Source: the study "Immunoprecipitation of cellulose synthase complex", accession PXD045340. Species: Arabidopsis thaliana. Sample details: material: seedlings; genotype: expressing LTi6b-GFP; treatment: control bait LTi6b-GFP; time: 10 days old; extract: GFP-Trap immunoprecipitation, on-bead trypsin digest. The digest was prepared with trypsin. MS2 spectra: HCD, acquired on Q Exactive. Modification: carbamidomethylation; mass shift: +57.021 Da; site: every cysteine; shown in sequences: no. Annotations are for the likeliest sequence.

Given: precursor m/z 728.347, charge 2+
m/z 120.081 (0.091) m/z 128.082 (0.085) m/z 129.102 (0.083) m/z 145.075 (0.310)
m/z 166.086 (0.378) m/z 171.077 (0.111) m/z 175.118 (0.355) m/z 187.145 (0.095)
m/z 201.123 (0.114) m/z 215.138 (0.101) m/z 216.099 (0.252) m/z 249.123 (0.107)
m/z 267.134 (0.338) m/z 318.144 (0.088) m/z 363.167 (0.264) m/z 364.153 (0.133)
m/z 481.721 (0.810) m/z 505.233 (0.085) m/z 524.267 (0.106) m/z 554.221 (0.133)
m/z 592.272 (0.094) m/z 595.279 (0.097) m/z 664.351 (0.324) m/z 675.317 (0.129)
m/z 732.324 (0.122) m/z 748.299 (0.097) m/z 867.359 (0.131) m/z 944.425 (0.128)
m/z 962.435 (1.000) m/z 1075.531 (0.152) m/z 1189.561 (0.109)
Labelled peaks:
imm. F	120.081
y1	166.086
a2	187.145
b2	215.138
NT internal	216.099
y2-H2O	249.123
y2	267.134
y3-H2O	363.167
y3-NH3	364.153
b9^2+	481.721
y5-NH3	592.272
b11^2+	595.279
b6	675.317
b9-H2O	944.425
b9	962.435
b10	1075.531
b11	1189.561
Interpretation: LTGHHETADINTF (confident, 99%)
Chemical formula: C63H94N18O22; Explained intensity: 67%